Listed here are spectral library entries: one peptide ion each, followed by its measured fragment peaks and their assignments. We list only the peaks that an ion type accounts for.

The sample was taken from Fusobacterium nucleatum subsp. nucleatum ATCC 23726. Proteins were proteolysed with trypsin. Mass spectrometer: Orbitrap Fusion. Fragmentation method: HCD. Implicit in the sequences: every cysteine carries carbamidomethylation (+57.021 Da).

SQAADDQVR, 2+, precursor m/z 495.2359
158.0925 (21) [y1-NH3], 175.1190 (161) [y1], 187.0707 (19) [internal AD],
188.1027 (35) [a2], 198.0876 (27) [b2-H2O], 199.0715 (119) [b2-NH3],
216.0983 (601) [b2], 244.0940 (27) [internal DQ], 257.1582 (24) [y2-NH3],
270.1090 (44) [b3-NH3], 274.1873 (37) [y2], 287.1358 (142) [b3],
359.1190 (30) [internal DDQ], 373.1342 (22) [internal AADD], 385.2219 (26) [y3-NH3],
402.2473 (262) [y3], 442.7162 (58) [y8-H2O^2+], 500.2507 (22) [y4-NH3],
517.2741 (336) [y4], 632.3026 (273) [y5], 703.3387 (407) [y6],
757.3528 (36) [y7-NH3], 774.3764 (999) [y7], 885.4064 (151) [y8-NH3]
ID confidence: 0.99

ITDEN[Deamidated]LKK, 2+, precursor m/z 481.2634
129.1036 (999) [y1-H2O], 130.0876 (287) [y1-NH3], 147.1146 (508) [y1],
187.1467 (570) [a2], 215.1420 (293) [b2], 275.2119 (333) [y2],
360.1109 (196) [internal DEN[Deamidated]], 388.2985 (395) [y3], 424.7294 (105) [y7^2+],
461.1614 (195) [internal TDEN[Deamidated]], 503.3226 (215) [y4], 574.2465 (104) [b5],
614.3609 (86) [y5-H2O], 632.3719 (276) [y5], 747.4006 (553) [y6],
830.4380 (129) [y7-H2O], 848.4504 (871) [y7]
ID confidence: 0.99